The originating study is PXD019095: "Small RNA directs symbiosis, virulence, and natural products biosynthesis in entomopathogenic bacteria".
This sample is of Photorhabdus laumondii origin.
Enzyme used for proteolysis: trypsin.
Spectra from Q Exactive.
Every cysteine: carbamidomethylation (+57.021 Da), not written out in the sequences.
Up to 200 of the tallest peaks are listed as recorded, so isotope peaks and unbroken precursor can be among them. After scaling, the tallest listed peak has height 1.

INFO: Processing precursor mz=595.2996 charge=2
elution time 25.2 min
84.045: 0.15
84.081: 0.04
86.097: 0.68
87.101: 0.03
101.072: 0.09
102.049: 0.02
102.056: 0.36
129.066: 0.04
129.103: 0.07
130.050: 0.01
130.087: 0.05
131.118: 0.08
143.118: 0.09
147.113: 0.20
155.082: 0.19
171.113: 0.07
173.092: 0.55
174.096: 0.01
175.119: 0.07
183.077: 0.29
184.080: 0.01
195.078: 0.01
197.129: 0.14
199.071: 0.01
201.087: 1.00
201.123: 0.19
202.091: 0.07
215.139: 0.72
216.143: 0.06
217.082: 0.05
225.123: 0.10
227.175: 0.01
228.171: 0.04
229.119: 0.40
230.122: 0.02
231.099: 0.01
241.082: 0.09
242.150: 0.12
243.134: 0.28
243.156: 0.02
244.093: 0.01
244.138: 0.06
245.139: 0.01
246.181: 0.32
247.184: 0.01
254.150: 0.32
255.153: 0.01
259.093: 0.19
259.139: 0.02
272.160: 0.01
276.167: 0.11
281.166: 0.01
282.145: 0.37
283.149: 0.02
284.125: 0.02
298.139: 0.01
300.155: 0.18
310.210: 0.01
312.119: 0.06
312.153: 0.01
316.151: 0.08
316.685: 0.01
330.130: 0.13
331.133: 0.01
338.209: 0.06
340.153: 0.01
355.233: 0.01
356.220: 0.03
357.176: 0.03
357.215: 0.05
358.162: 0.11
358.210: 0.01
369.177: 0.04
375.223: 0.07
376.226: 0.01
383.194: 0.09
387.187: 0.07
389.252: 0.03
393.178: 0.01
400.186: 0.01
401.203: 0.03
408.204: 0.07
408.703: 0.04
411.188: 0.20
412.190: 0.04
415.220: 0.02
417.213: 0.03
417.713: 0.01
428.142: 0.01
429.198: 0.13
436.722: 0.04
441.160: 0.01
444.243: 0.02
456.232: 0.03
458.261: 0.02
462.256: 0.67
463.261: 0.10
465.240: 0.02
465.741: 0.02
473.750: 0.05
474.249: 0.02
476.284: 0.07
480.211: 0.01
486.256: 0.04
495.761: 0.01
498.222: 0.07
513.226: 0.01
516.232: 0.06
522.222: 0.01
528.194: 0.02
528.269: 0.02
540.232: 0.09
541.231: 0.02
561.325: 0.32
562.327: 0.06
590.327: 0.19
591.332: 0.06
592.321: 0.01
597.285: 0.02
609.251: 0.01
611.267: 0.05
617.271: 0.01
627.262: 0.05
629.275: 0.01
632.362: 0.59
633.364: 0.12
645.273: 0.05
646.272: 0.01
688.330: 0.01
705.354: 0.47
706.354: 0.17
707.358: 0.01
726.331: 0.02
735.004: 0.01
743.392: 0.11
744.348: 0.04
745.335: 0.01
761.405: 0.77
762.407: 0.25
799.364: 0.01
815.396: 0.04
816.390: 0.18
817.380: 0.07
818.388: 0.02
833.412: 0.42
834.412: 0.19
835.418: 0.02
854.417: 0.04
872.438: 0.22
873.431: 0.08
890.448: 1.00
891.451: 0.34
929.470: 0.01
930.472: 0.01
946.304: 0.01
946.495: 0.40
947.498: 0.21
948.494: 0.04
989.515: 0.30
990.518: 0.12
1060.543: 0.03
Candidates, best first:
1. EAVEEAVSEVK (prob. 99%)
Error: -2.3 ppm
Bond coverage: 10 of 10
Protein match: Energy-dependent translational throttle protein EttA (ettA, A0A6L9JRA0)
Neutral mass: 1188.585 Da
Peaks accounted for: 201.09 -> b2, 890.45 -> y8, 761.41 -> y7, 462.26 -> y4, 632.36 -> y6, 173.09 -> a2, 229.12 -> internal VE, 282.15 -> b3-H2O, 102.06 -> a1, 891.45 -> y8 M+1, 561.33 -> y5, 246.18 -> y2, 989.52 -> y9, 183.08 -> b2-H2O, 762.41 -> y7 M+1, 872.44 -> y8-H2O, 411.19 -> b4-H2O, 147.11 -> y1, 201.12 -> internal VE-CO, 259.09 -> internal EE, 300.16 -> b3, 84.05 -> immonium E-H2O, 330.13 -> internal EEA, 429.20 -> b4, 633.36 -> y6 M+1, 990.52 -> y9 M+1, 743.39 -> y7-H2O, 358.16 -> internal VEE, 463.26 -> y4 M+1, 143.12 -> internal AV-CO, 540.23 -> b5-H2O, 241.08 -> internal EE-H2O, 873.43 -> y8-H2O M+1, 316.15 -> internal VSE, 129.10 -> y1-H2O, 171.11 -> internal AV, 375.22 -> y3, 387.19 -> internal EAVS, 202.09 -> b2 M+1, 562.33 -> y5 M+1, 312.12 -> internal EEA-H2O, 130.09 -> y1-NH3, 217.08 -> internal SE, 611.27 -> b6-H2O, 357.22 -> y3-H2O, 412.19 -> b4-H2O M+1, 486.26 -> y9-H2O²⁺, 436.72 -> y8-H2O²⁺, 84.08 -> immonium K-NH3, 228.17 -> y2-H2O, 1060.54 -> y10, 401.20 -> a4, 415.22 -> internal VSEV, 541.23 -> b5-H2O M+1, 230.12 -> internal VE M+1, 283.15 -> b3-H2O M+1, 444.24 -> y4-H2O, 298.14 -> internal VSE-H2O, 231.10 -> internal EE-CO, 340.15 -> internal VEE-H2O, 247.18 -> y2 M+1, 199.07 -> internal SE-H2O, 316.69 -> y6²⁺, 174.10 -> a2 M+1, 629.28 -> b6, 376.23 -> y3 M+1, 331.13 -> internal EEA M+1, 184.08 -> b2-H2O M+1, 281.17 -> y5²⁺, 272.16 -> a3
Probable co-eluting peptide: EILQDNSITR, 2+, precursor 594.82. Ions: 175.12 -> y1, 243.13 -> b2, 276.17 -> y2, 356.22 -> b3, 389.25 -> y3, 476.28 -> y4, 590.33 -> y5, 705.35 -> y6, 833.41 -> y7, 946.50 -> y8